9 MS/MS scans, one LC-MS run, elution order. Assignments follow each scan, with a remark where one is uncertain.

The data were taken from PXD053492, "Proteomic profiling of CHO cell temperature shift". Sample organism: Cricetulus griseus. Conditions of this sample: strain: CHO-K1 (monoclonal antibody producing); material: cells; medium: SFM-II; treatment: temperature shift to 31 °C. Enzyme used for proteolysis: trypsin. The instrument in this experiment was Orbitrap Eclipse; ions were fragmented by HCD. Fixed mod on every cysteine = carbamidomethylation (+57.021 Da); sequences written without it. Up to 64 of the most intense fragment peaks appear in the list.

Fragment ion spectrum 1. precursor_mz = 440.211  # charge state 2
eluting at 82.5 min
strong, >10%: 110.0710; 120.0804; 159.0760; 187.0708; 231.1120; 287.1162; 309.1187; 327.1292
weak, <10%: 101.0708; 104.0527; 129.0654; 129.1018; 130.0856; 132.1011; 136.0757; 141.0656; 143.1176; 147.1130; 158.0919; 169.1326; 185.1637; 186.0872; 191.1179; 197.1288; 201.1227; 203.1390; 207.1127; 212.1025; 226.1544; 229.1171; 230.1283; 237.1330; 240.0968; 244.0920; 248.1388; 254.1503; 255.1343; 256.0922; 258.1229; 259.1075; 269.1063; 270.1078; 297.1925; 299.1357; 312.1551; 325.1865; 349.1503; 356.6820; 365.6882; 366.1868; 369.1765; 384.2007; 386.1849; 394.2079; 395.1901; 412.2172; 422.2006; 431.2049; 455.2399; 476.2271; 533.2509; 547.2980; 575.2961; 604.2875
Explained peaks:
m/z 287.1162: y2 +HM
m/z 386.1849: y3 +V
m/z 533.2509: y4 +F
m/z 604.2875: y5 +A
m/z 365.6882: b6²⁺
m/z 269.1063: y2-H2O
m/z 258.1229: b2-H2O
m/z 259.1075: b2-NH3
m/z 476.2271: b4-H2O
m/z 575.2961: b5-H2O
m/z 356.6820: b6-H2O²⁺
m/z 101.0708: a1
m/z 248.1388: a2
m/z 431.2049: p-H2O²⁺
m/z 384.2007: internal-FVH
m/z 455.2399: internal-AFVH
m/z 104.0527: immonium M
m/z 110.0710: immonium H
m/z 120.0804: immonium F
Hits:
1. QFAFVHM | 90%
Modifications: none
Molecular formula: C42H58N10O9S
Calculated mass: 878.4109 Da
From protein: RNA-binding protein 14 (LOC100757535, A0A061I8L8)
Species: Cricetulus griseus
Precursor neutral mass: 878.407 Da
Termini: one end was not made by the enzyme
Stretches of unproven order: Q1-F2

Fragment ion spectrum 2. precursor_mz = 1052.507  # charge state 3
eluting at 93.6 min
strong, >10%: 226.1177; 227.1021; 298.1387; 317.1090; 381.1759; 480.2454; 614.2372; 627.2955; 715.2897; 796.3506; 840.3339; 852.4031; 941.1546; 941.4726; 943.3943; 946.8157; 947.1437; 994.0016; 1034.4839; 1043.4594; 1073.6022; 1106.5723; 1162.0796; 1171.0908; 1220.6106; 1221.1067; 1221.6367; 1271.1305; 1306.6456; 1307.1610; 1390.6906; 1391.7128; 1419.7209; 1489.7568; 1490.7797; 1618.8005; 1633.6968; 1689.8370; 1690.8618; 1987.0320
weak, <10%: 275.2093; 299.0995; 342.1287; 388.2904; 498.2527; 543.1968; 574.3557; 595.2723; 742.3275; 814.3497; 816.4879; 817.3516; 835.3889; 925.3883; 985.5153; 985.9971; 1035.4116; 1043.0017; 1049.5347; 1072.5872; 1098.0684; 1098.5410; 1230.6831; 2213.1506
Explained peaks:
m/z 275.2093: y2 +KK
m/z 388.2904: y3 +L
m/z 574.3557: y5 +GE
m/z 816.4879: y7 +EL
m/z 1072.5872: y9 +QQ
m/z 1230.6831: y11 +SA
m/z 1390.6906: y12 +C
m/z 1489.7568: y13 +V
m/z 1618.8005: y14 +E
m/z 1689.8370: y15 +A
m/z 1987.0320: y18 +PSL
m/z 994.0016: y18²⁺
m/z 1106.5723: y20²⁺ +PQ
m/z 1171.0908: y21²⁺ +E
m/z 1220.6106: y22²⁺ +V
m/z 1271.1305: y23²⁺ +T
m/z 1306.6456: y24²⁺ +A
m/z 1419.7209: y26²⁺ +PE
m/z 317.1090: b3 +NSD
m/z 543.1968: b5 +PE
m/z 614.2372: b6 +A
m/z 715.2897: b7 +T
m/z 814.3497: b8 +V
m/z 943.3943: b9 +E
m/z 985.5153: y18-NH3²⁺
m/z 1049.5347: y19-NH3²⁺
m/z 1098.0684: y20-NH3²⁺
m/z 1162.0796: y21-H2O²⁺
m/z 299.0995: b3-H2O
m/z 796.3506: b8-H2O
m/z 925.3883: b9-H2O
m/z 226.1177: internal-PQ
m/z 227.1021: internal-PE
m/z 298.1387: internal-PEA
m/z 342.1287: internal-DPE
m/z 498.2527: internal-PEATV
m/z 627.2955: internal-PEATVE
m/z 1221.1067: y22²⁺ isotope
Hits:
1. NSDPEATVEPQPSLAEVCSAQQELGELKK at M+1 | 99%
Modifications: only the fixed ones
Molecular formula: C132H216N36O51S
Calculated mass: 3153.5136 Da
Precursor neutral mass: 3154.499 Da (M+1 peak)
Stretches of unproven order: N1-D3, P4-E5, P10-Q11, P12-L14, S19-A20, E23-L24, G25-E26

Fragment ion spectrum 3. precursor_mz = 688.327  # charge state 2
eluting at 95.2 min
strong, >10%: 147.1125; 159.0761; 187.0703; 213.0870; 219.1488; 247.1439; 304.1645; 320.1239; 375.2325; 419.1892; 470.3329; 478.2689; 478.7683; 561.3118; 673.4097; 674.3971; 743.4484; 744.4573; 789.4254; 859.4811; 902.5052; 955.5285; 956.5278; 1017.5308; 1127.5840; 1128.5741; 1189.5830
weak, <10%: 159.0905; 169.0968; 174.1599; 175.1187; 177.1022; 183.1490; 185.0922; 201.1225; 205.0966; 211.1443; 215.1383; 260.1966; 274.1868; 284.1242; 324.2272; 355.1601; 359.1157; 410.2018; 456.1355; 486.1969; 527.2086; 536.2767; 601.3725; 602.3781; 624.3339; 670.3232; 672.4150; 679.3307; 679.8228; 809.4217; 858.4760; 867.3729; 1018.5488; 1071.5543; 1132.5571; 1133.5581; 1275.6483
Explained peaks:
m/z 175.1187: y1 +R
m/z 274.1868: y2 +V
m/z 375.2325: y3 +T
m/z 561.3118: y4 +W
m/z 674.3971: y5 +L
m/z 789.4254: y6 +D
m/z 902.5052: y7 +L
m/z 1017.5308: y8 +D
m/z 1132.5571: y9 +D
m/z 1189.5830: y10 +G
m/z 187.0703: b2 +GE
m/z 359.1157: b4 +GD
m/z 456.1355: b5-H2O
m/z 159.0761: a2
m/z 679.3307: p-H2O²⁺
m/z 679.8228: p-NH3²⁺
m/z 159.0905: immonium W
Hits:
1. GEGDDLDLWTVR | 99%
Modifications: none
Molecular formula: C59H90N16O22
Calculated mass: 1374.6416 Da
Precursor neutral mass: 1374.639 Da
Termini: one end was not made by the enzyme
Stretches of unproven order: G1-E2

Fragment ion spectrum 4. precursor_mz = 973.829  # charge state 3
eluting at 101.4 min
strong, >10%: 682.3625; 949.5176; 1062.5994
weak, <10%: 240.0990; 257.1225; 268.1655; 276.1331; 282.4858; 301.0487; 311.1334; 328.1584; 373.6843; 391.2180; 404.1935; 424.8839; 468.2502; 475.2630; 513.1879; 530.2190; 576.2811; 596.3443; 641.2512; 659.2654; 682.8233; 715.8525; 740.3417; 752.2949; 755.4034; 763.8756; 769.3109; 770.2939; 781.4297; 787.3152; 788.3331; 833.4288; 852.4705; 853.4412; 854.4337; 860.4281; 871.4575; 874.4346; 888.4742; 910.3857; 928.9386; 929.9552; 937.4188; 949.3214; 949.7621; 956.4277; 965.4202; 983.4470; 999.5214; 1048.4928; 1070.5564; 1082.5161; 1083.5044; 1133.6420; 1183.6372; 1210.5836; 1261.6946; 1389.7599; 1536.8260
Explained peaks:
m/z 682.3625: y7
m/z 781.4297: y8 +V
m/z 391.2180: y8²⁺
m/z 852.4705: y9 +A
m/z 949.5176: y10 +P
m/z 475.2630: y10²⁺
m/z 1062.5994: y11 +L
m/z 1133.6420: y12 +A
m/z 1261.6946: y13 +Q
m/z 1389.7599: y14 +Q
m/z 1536.8260: y15 +F
m/z 530.2190: b5
m/z 659.2654: b6 +E
m/z 787.3152: b7 +Q
m/z 983.4470: b9 +PV
m/z 1082.5161: b10 +V
m/z 1210.5836: b11 +Q
m/z 513.1879: b5-NH3
m/z 641.2512: b6-H2O
m/z 769.3109: b7-H2O
m/z 770.2939: b7-NH3
m/z 965.4202: b9-H2O
m/z 257.1225: internal-QQ
m/z 268.1655: internal-PAV
m/z 276.1331: internal-FQ
m/z 328.1584: internal-QQA
m/z 404.1935: internal-FQQ
Hits:
1. AQDNTEQPVVQTAFQQALPAVPQAGGPR at M+1 | 99%
Modifications: none
Molecular formula: C126H200N38O42
Calculated mass: 2917.4682 Da
From protein: Coiled-coil and C2 domain-containing protein 1B (Cc2d1b, G3GVZ4)
Species: Cricetulus griseus
Precursor neutral mass: 2918.465 Da (M+1 peak)
Stretches of unproven order: A1-T5, P8-V9, T12-A13, P22-R28

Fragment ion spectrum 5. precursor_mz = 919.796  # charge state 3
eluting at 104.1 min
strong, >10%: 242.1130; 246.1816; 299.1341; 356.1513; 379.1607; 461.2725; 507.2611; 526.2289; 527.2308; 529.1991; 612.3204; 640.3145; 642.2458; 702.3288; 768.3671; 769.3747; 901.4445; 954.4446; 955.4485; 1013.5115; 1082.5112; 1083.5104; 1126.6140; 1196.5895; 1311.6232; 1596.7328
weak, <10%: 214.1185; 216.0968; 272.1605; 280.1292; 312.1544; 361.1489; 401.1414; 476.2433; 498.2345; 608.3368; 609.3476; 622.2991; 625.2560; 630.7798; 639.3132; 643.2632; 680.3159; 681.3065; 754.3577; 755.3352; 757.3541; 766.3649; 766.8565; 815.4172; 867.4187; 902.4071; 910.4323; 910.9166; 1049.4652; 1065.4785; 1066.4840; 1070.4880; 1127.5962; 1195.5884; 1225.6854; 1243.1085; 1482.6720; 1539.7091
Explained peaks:
m/z 476.2433: y4
m/z 702.3288: y6 +PE
m/z 815.4172: y7 +I
m/z 1013.5115: y9 +PT
m/z 507.2611: y9²⁺
m/z 1126.6140: y10 +L
m/z 1225.6854: y11 +V
m/z 1243.1085: y22²⁺
m/z 272.1605: b3 +VAT
m/z 769.3747: b7
m/z 766.3649: b14²⁺
m/z 757.3541: b14-H2O²⁺
m/z 1196.5895: b22-H2O²⁺
m/z 312.1544: internal-PVD
m/z 498.2345: internal-PVDW
Hits:
1. VATPVDWKEGDSVM(+15.99)VLPTIPEEEAK at M+1 | 85%
2. other | 15%
Modifications: oxidation on M14
Molecular formula: C122H194N28O42S
Calculated mass: 2755.3626 Da
Precursor neutral mass: 2756.366 Da (M+1 peak)
Stretches of unproven order: V1-T3, P4-W7, K8-M14, P17-T18, P20-E21, E22-K25

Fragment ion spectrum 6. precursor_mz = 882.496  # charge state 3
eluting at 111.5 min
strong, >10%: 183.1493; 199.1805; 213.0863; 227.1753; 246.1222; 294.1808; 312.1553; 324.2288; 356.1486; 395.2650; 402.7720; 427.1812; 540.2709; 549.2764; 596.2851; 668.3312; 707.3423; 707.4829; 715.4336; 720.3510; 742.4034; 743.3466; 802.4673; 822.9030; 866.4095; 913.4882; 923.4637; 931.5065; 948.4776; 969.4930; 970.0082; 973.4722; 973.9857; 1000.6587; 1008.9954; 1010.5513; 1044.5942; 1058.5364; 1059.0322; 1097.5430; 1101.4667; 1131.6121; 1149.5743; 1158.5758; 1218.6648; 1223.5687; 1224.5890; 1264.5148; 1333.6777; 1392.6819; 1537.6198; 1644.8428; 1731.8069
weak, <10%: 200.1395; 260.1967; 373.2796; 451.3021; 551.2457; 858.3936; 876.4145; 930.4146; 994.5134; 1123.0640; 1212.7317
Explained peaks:
m/z 260.1967: y2 +LK
m/z 373.2796: y3 +L
m/z 715.4336: y7
m/z 802.4673: y8 +S
m/z 931.5065: y9 +E
m/z 1044.5942: y10 +L
m/z 1131.6121: y11 +S
m/z 1218.6648: y12 +S
m/z 1333.6777: y13 +D
m/z 1644.8428: y16 +PDV
m/z 969.4930: y19²⁺ +PPV
m/z 707.4829: b7
m/z 402.7720: b8²⁺ +P
m/z 451.3021: b9²⁺ +P
m/z 1000.6587: b10 +V
m/z 1212.7317: b12 +PD
m/z 913.4882: y9-H2O
m/z 199.1805: internal-LL-CO
m/z 213.0863: internal-PD
m/z 227.1753: internal-LL
m/z 294.1808: internal-PPV
m/z 312.1553: internal-VPD
m/z 324.2288: internal-PLL
m/z 395.2650: internal-LAPL
m/z 427.1812: internal-PDVD
Hits:
1. KLAPLLAPPVPDVDSSLESPTGSLLK at M+1 | 99%
Modifications: none
Molecular formula: C120H202N28O38
Calculated mass: 2643.4735 Da
Precursor neutral mass: 2644.466 Da (M+1 peak)
Stretches of unproven order: K1-A7, P11-D12, P20-S23, L25-K26

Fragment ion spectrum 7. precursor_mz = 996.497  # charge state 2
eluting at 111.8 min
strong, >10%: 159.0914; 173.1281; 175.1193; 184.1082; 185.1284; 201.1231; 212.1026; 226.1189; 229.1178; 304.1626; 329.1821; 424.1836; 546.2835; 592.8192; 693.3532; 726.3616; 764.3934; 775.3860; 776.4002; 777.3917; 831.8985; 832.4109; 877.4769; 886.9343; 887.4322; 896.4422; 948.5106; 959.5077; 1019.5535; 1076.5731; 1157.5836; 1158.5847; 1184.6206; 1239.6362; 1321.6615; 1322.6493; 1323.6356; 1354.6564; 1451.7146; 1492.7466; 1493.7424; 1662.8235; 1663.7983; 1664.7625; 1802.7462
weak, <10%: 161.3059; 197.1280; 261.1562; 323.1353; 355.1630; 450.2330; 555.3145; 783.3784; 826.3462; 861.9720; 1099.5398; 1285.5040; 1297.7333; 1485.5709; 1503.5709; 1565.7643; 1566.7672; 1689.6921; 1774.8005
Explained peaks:
m/z 175.1193: y1 +R
m/z 304.1626: y2 +E
m/z 546.2835: y4 +LE
m/z 693.3532: y5 +F
m/z 764.3934: y6 +A
m/z 877.4769: y7 +I
m/z 948.5106: y8 +A
m/z 1019.5535: y9 +A
m/z 1076.5731: y10 +G
m/z 1239.6362: y11 +Y
m/z 1354.6564: y12 +D
m/z 1451.7146: y13 +P
m/z 726.3616: y13²⁺
m/z 1565.7643: y14 +N
m/z 783.3784: y14²⁺
m/z 1662.8235: y15 +P
m/z 831.8985: y15²⁺
m/z 201.1231: b2 +TV
m/z 329.1821: b3 +Q
m/z 886.9343: y16-H2O²⁺
m/z 887.4322: y16-NH3²⁺
m/z 173.1281: a2
m/z 184.1082: internal-PN-CO
m/z 185.1284: internal-AI
m/z 212.1026: internal-PN
m/z 226.1189: internal-QP
m/z 424.1836: internal-PNPD
m/z 1566.7672: y14 isotope
Hits:
1. TVQPNPDYGAAIAFLEER at M+1 | 98%
Modifications: none
Molecular formula: C89H135N23O29
Calculated mass: 1989.9796 Da
Precursor neutral mass: 1990.979 Da (M+1 peak)
Stretches of unproven order: T1-V2, L15-E16

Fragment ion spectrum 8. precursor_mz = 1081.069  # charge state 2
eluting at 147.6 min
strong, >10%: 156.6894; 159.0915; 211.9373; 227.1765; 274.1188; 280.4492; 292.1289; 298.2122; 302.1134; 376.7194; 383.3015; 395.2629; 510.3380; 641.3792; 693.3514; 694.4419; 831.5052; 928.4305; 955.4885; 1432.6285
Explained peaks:
m/z 292.1289: y2 +WS
m/z 227.1765: b2 +IL
m/z 298.2122: b3 +A
m/z 694.4419: b7
m/z 274.1188: y2-H2O
m/z 302.1134: internal-DW
m/z 395.2629: internal-LAIP
m/z 159.0915: immonium W
Hits:
1. ILAIPVSLLMGEQFQIDWS at M+1 | 55%
2. other | 45%
Precursor neutral mass: 2160.123 Da (M+1 peak)

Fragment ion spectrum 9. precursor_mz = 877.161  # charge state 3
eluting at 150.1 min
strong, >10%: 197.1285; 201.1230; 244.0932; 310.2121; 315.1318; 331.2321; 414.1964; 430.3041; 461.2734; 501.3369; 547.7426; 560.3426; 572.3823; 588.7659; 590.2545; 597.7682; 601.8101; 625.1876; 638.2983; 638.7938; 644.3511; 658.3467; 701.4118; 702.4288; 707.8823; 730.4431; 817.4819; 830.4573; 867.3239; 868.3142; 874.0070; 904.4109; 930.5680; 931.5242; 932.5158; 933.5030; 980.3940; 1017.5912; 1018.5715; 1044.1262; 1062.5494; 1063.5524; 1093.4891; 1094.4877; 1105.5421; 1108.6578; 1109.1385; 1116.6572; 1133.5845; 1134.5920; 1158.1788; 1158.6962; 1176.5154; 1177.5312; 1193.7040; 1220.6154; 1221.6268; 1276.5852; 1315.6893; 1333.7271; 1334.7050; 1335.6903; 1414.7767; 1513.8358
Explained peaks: nothing assigned
Hits: no reliable match
Precursor neutral mass: 2628.461 Da